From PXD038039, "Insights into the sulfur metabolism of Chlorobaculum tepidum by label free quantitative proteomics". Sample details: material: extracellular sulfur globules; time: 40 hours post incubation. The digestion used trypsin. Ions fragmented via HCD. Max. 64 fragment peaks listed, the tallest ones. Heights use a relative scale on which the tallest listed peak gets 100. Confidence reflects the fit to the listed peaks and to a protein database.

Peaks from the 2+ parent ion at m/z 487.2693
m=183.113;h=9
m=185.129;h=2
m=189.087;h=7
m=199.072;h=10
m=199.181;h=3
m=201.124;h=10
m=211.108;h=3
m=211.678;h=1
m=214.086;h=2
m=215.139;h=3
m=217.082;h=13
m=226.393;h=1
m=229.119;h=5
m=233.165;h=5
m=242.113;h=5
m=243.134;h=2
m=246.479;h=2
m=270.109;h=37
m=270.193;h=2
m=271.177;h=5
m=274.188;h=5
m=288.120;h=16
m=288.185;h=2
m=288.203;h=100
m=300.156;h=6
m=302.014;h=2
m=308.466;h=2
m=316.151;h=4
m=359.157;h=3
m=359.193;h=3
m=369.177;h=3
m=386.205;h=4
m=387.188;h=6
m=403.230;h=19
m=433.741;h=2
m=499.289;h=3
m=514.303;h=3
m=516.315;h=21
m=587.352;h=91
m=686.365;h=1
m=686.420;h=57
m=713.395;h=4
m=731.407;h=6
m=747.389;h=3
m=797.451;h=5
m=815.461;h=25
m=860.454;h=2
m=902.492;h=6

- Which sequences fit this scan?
  ASEVALDLR
Estimated confidence: 99%
Competing matches: none

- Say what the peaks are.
  185.129 internal AL, 189.087 internal SE-CO, 199.072 internal SE-H2O, 201.124 internal EV-CO, 211.108 internal EV-H2O, 217.082 internal SE, 229.119 internal EV, 270.109 b3-H2O+, 270.193 y2-H2O+, 271.177 y2-NH3+, 288.120 b3+, 288.203 y2+, 300.156 internal EVA, 316.151 internal SEV, 359.193 a4+, 369.177 b4-H2O+, 386.205 y3-NH3+, 387.188 b4+, 403.230 y3+, 499.289 y4-NH3+, 516.315 y4+, 587.352 y5+, 686.420 y6+, 797.451 y7-H2O+, 815.461 y7+, 902.492 y8+

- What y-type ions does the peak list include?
  y2, y3, y4, y5, y6, y7 and y8.